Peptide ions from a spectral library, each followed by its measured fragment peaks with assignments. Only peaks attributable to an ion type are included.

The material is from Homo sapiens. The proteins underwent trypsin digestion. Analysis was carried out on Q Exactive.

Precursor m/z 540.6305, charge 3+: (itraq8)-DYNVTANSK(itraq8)
136.076 ... 299 "immonium Y"
305.209 ... 274 "whole tag"
392.242 ... 91 "a1"
420.237 ... 777 "b1"
451.315 ... 339 "y1"
538.349 ... 192 "y2"
555.305 ... 96 "a2"
583.300 ... 273 "b2"
635.362 ... 88 "y3-NH3"
652.395 ... 151 "y3"
697.343 ... 1000 "b3"
796.409 ... 125 "b4"
ID confidence: secure

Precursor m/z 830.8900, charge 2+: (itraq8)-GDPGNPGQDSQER
101.071 ... 17 "immonium Q"
155.082 ... 16 "int PG"
158.093 ... 42 "y1-NH3"
175.119 ... 142 "y1"
269.125 ... 45 "int PGN"
283.142 ... 48 "int PGQ"
305.209 ... 67 "whole tag"
362.230 ... 329 "b1"
398.168 ... 64 "int PGQD"
477.258 ... 1000 "b2"
519.251 ... 274 "y4"
745.372 ... 102 "b5"
916.408 ... 139 "y8"
1087.483 ... 15 "y10"
1166.524 ... 36 "y11-H2O"
1167.500 ... 64 "y11-NH3"
1184.532 ... 559 "y11"
ID confidence: secure

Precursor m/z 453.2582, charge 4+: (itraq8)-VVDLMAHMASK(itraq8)
104.053 ... 111 "immonium M"
110.072 ... 718 "immonium H"
181.109 ... 105 "int AH-CO"
187.108 ... 67 "int VD-CO"
201.123 ... 246 "int DL-CO"
209.103 ... 250 "int AH"
215.103 ... 110 "int VD"
229.118 ... 163 "int DL"
241.111 ... 45 "int HM-CO"
269.106 ... 141 "int HM"
305.210 ... 282 "whole tag"
328.185 ... 46 "int VDL"
340.144 ... 301 "int MAH"
360.159 ... 66 "int DLM"
376.283 ... 188 "a1"
404.278 ... 1000 "b1"
431.193 ... 40 "int DLMA"
439.246 ... 178 "y5^2"
451.315 ... 164 "y1"
474.764 ... 44 "y6^2"
503.348 ... 70 "b2"
538.346 ... 257 "y2"
609.384 ... 422 "y3"
618.373 ... 258 "b3"
654.340 ... 55 "y9^2"
740.424 ... 372 "y4"
877.483 ... 67 "y5"
948.519 ... 45 "y6"
ID confidence: secure